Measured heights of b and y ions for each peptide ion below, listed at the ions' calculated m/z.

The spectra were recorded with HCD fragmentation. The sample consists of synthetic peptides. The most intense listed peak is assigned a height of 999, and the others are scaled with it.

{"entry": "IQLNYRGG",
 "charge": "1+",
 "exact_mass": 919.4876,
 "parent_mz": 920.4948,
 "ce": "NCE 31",
 "msms": [[242.150, 999, "b2"], [289.162, 190, "y3"], [355.234, 250, "b3"], [452.225, 190, "y4"], [469.277, 440, "b4"], [566.268, 190, "y5"], [632.340, 270, "b5"], [679.352, 160, "y6"], [788.441, 589, "b6"]]}

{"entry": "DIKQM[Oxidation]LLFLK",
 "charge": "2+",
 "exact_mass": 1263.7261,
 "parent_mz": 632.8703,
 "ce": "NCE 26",
 "msms": [[147.113, 230, "y1"], [229.118, 60, "b2"], [260.197, 200, "y2"], [357.213, 40, "b3"], [373.199, 20, "b6^2"], [407.265, 220, "y3"], [429.741, 30, "b7^2"], [454.767, 20, "y7^2"], [485.272, 60, "b4"], [503.276, 40, "b8^2"], [518.815, 999, "y8^2"], [520.349, 80, "y4"], [575.357, 849, "y9^2"], [745.391, 60, "b6"], [780.469, 120, "y6"], [858.475, 100, "b7"], [908.527, 350, "y7"], [1005.544, 100, "b8"], [1036.622, 150, "y8"], [1118.628, 70, "b9"]]}

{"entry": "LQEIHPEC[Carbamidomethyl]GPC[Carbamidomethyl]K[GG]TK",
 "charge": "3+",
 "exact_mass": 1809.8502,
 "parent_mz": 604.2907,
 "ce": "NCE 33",
 "msms": [[147.113, 70, "y1"], [242.150, 210, "b2"], [248.160, 90, "y2"], [371.193, 110, "b3"], [374.195, 50, "y5^2"], [490.298, 70, "y3"], [595.768, 330, "y9^2"], [621.336, 50, "b5"], [650.329, 60, "y4"], [664.298, 290, "y10^2"], [720.840, 80, "y11^2"], [747.382, 160, "y5"], [785.361, 420, "y12^2"], [804.403, 190, "y6"], [849.390, 260, "y13^2"], [964.434, 200, "y7"], [1093.476, 90, "y8"], [1190.529, 999, "y9"], [1327.588, 50, "y10"]]}

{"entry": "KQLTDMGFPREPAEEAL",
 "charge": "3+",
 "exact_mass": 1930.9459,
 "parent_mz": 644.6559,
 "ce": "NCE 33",
 "msms": [[132.102, 999, "y1"], [203.139, 519, "y2"], [257.161, 90, "b2"], [332.182, 40, "y3"], [370.245, 100, "b3"], [387.694, 10, "b7^2"], [471.293, 30, "b4"], [586.320, 150, "b5"], [587.805, 40, "b10^2"], [652.327, 150, "b11^2"], [700.853, 30, "b12^2"], [717.360, 50, "b6"], [736.372, 260, "b13^2"], [774.381, 160, "b7"], [800.893, 509, "b14^2"], [865.414, 430, "b15^2"], [900.933, 90, "b16^2"], [921.450, 60, "b8"], [1011.511, 50, "y9"]]}

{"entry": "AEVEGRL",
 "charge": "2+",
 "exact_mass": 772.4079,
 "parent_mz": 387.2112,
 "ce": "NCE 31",
 "msms": [[201.087, 470, "b2"], [287.171, 20, "y5^2"], [300.155, 20, "b3"], [345.224, 460, "y3"], [474.267, 669, "y4"], [573.336, 999, "y5"], [702.378, 130, "y6"]]}

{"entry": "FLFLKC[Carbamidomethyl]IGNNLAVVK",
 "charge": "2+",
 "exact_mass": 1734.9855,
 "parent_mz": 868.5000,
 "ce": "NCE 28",
 "msms": [[147.113, 375, "y1"], [246.181, 375, "y2"], [261.160, 624, "b2"], [408.228, 749, "b3"], [416.287, 250, "y4"], [604.318, 250, "b10^2"], [608.348, 250, "y11^2"], [664.890, 250, "y12^2"], [696.379, 250, "b12^2"], [738.424, 500, "y13^2"], [794.966, 125, "y14^2"], [795.447, 624, "b14^2"], [809.438, 250, "b6"], [814.478, 624, "y8"], [927.562, 375, "y9"], [1087.593, 999, "y10"], [1215.688, 624, "y11"], [1475.840, 250, "y13"]]}

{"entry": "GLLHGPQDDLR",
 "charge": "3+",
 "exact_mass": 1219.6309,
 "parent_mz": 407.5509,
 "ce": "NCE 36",
 "msms": [[171.113, 80, "b2"], [175.119, 340, "y1"], [288.203, 999, "y2"], [403.230, 150, "y3"], [469.228, 70, "y8^2"], [518.257, 60, "y4"], [646.315, 50, "y5"], [743.368, 110, "y6"], [800.390, 310, "y7"]]}

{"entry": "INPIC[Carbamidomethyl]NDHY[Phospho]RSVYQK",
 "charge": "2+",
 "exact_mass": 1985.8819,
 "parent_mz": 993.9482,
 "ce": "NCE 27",
 "msms": [[228.134, 60, "b2"], [275.171, 40, "y2"], [325.187, 40, "b3"], [438.235, 90, "y3"], [624.335, 10, "y5"], [775.316, 100, "y11^2"], [827.372, 50, "b7"], [856.866, 110, "b13^2"], [880.385, 999, "y13^2"], [920.895, 270, "b14^2"], [937.406, 120, "y14^2"], [964.431, 20, "b8"], [1023.466, 50, "y7"], [1160.525, 110, "y8"], [1275.552, 30, "y9"], [1363.561, 10, "b10"], [1549.662, 70, "b12"], [1712.725, 10, "b13"]]}

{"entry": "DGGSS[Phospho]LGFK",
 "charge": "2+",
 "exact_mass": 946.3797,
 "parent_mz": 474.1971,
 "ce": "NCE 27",
 "msms": [[147.113, 929, "y1"], [173.056, 999, "b2"], [230.077, 350, "b3"], [294.181, 200, "y2"], [316.146, 180, "y5^2"], [317.109, 70, "b4"], [351.203, 879, "y3"], [359.662, 100, "y6^2"], [388.173, 190, "y7^2"], [416.684, 160, "y8^2"], [464.287, 290, "y4"], [631.285, 290, "y5"], [775.339, 659, "y7"], [832.360, 170, "y8"]]}

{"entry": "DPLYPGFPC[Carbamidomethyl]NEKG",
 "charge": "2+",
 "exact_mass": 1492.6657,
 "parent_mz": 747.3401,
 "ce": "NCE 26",
 "msms": [[204.134, 20, "y2"], [213.087, 110, "b2"], [326.171, 829, "b3"], [489.234, 340, "b4"], [503.227, 140, "y9^2"], [584.758, 80, "y10^2"], [586.287, 10, "b5"], [689.827, 20, "y12^2"], [704.303, 180, "y6"], [790.377, 30, "b7"], [851.372, 20, "y7"], [908.393, 50, "y8"], [1005.446, 999, "y9"], [1168.509, 100, "y10"], [1281.593, 10, "y11"]]}

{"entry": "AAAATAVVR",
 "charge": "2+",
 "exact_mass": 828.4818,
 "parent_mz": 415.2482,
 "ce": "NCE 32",
 "msms": [[143.081, 999, "b2"], [175.119, 589, "y1"], [214.119, 440, "b3"], [222.650, 50, "y4^2"], [273.174, 30, "y5^2"], [274.187, 90, "y2"], [285.156, 70, "b4"], [373.256, 250, "y3"], [444.293, 480, "y4"], [545.341, 919, "y5"], [616.378, 679, "y6"], [687.415, 959, "y7"], [758.452, 80, "y8"]]}

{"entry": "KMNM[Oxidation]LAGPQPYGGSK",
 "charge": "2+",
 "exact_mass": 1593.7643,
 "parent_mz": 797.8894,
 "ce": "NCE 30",
 "msms": [[147.113, 115, "y1"], [234.145, 115, "y2"], [260.143, 38, "b2"], [291.166, 154, "y3"], [348.188, 384, "y4"], [374.186, 77, "b3"], [511.251, 115, "y5"], [608.304, 999, "y6"], [634.305, 115, "b5"], [705.342, 230, "b6"], [762.364, 115, "b7"], [833.415, 307, "y8"], [890.437, 884, "y9"], [961.474, 615, "y10"], [987.475, 384, "b9"], [1074.558, 269, "y11"], [1221.593, 38, "y12"], [1247.591, 38, "b11"], [1335.636, 154, "y13"], [1448.666, 38, "b14"], [1466.677, 115, "y14"]]}

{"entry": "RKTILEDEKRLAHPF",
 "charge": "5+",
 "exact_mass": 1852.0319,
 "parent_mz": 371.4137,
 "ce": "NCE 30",
 "msms": [[143.105, 20, "b2^2"], [166.086, 50, "y1"], [193.629, 40, "b3^2"], [250.171, 50, "b4^2"], [263.139, 999, "y2"], [285.203, 300, "b2"], [306.713, 20, "b5^2"], [333.191, 20, "y8^3"], [371.235, 90, "b6^2"], [386.251, 120, "b3"], [423.914, 20, "b10^3"], [428.748, 70, "b7^2"], [434.761, 50, "y7^2"], [499.335, 170, "b4"], [530.974, 40, "b13^3"], [556.796, 60, "y9^2"], [584.319, 30, "y5"], [612.419, 40, "b5"], [621.317, 100, "y10^2"], [677.859, 60, "y11^2"], [727.428, 20, "b12^2"], [740.420, 10, "y6"], [741.462, 20, "b6"], [856.489, 10, "b7"]]}

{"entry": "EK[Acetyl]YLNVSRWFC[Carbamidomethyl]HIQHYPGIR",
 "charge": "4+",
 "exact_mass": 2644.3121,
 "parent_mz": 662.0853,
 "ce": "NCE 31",
 "msms": [[175.119, 20, "y1"], [300.155, 90, "b2"], [442.277, 200, "y4"], [492.275, 50, "y8^2"], [560.804, 30, "y9^2"], [605.341, 140, "y5"], [619.642, 100, "y14^3"], [652.665, 140, "y15^3"], [690.680, 390, "y16^3"], [728.374, 460, "y17^3"], [742.399, 200, "y6"], [782.729, 999, "y18^3"], [807.393, 20, "y12^2"], [839.430, 30, "y19^3"], [870.458, 270, "y7"], [928.960, 30, "y14^2"], [978.494, 20, "y15^2"], [983.542, 60, "y8"], [1035.516, 100, "y16^2"], [1120.601, 30, "y9"]]}